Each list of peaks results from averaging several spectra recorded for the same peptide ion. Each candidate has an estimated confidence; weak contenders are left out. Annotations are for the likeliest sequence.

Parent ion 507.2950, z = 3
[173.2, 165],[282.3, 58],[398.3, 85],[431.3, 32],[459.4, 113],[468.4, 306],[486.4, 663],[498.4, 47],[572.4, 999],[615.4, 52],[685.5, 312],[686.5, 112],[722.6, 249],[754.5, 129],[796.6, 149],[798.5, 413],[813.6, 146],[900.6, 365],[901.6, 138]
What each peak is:
ion	m/z
b9-H2O²⁺	459.4
b9²⁺ or y4-H2O	468.4
y4	486.4
a6	572.4
y6	722.6
b8	798.5
Rank 1: RGSELGPTHVLVVR
Conf.: low

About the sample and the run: The sample was taken from Zea mays. Fragmentation method: HCD. Expect fragment mass errors of up to 0.5 m/z.